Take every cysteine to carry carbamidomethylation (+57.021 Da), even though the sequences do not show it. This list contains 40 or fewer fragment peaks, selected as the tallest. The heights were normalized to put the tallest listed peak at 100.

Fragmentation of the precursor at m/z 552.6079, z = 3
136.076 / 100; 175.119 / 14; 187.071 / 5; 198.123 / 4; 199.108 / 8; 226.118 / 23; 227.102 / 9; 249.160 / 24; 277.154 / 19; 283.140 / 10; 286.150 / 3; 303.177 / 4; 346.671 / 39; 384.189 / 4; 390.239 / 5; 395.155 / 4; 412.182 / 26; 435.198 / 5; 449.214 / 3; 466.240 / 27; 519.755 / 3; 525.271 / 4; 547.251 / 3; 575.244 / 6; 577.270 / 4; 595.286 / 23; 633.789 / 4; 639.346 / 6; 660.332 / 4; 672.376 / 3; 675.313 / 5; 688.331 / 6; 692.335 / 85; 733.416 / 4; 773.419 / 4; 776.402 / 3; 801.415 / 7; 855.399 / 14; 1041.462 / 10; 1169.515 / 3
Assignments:
175.12 y1
303.18 y2
466.24 y3
595.29 y4
692.34 y5
346.67 y5^2
855.40 y6
1041.46 y8
1169.52 y9
633.79 y10^2
277.15 b2
390.24 b3
672.38 b6
801.42 b7
286.15 y2-NH3
449.21 y3-NH3
577.27 y4-H2O
675.31 y5-NH3
249.16 a2
773.42 a7
187.07 int(GE)
198.12 int(PQ-CO)
199.11 int(PE-CO)
226.12 int(PQ)
227.10 int(PE)
283.14 int(PQG)
412.18 int(PQGE)
575.24 int(PQGEY)
136.08 imm(Y)
Leading candidate: YILPQGEYPEYQR [near certain]
Elemental formula: C77H110N18O23 | Calculated mass: 1654.7991 Da | Error: +1.7 ppm | Bond coverage: 11 of 12 | Source protein: Gamma-crystallin S (CRYGS, P22914) | Order taken from the database: Y1-I2

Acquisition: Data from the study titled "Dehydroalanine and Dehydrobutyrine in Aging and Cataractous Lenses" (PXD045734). This one is from Homo sapiens. Experimental condition: material: lens fiber cells; extract: urea-insoluble fraction; lens region: outer nucleus. The protease here was trypsin. Instrument: Q Exactive (fragmentation by HCD).